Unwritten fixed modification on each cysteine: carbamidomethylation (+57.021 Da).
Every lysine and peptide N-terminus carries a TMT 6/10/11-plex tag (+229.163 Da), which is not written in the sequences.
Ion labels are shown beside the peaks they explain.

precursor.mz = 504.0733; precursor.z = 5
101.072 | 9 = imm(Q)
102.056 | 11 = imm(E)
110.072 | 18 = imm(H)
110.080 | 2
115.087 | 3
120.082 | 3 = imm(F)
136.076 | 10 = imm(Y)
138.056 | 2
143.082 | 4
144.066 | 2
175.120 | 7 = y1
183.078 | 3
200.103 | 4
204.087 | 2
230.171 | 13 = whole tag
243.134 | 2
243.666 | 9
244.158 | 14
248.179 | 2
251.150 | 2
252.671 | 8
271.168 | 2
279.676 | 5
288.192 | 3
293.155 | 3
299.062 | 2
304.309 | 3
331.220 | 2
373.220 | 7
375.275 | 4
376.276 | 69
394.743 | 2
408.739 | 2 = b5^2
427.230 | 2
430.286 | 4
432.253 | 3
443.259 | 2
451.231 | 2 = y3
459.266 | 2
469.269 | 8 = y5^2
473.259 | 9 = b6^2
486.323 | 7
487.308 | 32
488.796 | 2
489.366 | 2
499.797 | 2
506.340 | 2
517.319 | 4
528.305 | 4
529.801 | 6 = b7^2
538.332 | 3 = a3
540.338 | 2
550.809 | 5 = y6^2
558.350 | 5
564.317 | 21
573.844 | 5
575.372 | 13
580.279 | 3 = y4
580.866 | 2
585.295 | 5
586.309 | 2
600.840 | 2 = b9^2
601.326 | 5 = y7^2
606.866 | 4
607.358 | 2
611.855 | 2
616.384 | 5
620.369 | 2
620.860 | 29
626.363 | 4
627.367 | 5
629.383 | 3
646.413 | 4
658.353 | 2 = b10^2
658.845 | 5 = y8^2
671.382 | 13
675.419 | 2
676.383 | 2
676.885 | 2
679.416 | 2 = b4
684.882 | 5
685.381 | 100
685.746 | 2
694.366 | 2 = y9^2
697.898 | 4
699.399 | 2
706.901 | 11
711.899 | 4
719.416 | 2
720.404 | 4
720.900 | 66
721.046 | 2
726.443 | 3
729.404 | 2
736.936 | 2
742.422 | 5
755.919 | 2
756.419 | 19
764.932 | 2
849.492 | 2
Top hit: AQHLHQ(deam)LAADTYKEFER
Assignment confidence: 85%
Theoretical neutral mass: 2515.3225 Da; Intensity explained: 17%; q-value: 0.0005; Protein match: Somatotropin (Gh1, P01244); Location: 43-59; Organism: Rattus norvegicus; Order not shown by the fragments: A1-L4, F15-E16

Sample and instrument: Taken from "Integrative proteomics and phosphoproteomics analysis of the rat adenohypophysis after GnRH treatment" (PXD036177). Sample organism: Rattus norvegicus. Protein cleavage by trypsin. Precursors were fragmented using HCD; instrument: Q Exactive HF.